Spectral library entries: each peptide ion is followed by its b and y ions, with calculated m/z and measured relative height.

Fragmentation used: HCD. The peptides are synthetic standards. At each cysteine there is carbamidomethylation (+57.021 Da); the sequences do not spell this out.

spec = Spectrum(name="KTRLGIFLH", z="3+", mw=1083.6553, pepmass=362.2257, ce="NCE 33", mz=[156.077, 269.161, 386.251, 416.229, 428.264, 478.787, 669.441, 699.419, 816.509], intensity=[1000, 100, 30, 40, 40, 180, 20, 10, 20], ion=["y1", "y2", "b3", "y3", "y7^2", "y8^2", "b6", "y6", "b7"])

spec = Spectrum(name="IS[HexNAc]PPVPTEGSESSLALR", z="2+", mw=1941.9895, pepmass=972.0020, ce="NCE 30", mz=[623.817, 721.878, 770.404, 919.484, 1246.627, 1442.749, 1539.801], intensity=[30, 10, 1000, 20, 170, 30, 20], ion=["y12^2", "y14^2", "y15^2", "y9", "y12", "y14", "y15"])

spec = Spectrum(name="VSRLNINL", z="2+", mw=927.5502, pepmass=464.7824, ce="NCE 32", mz=[132.102, 187.108, 246.145, 285.672, 342.214, 343.209, 456.293, 570.336, 683.420, 742.457, 797.463, 829.489], intensity=[300, 100, 150, 80, 30, 50, 40, 1000, 510, 40, 340, 120], ion=["y1", "b2", "y2", "b5^2", "b6^2", "b3", "b4", "b5", "b6", "y6", "b7", "y7"])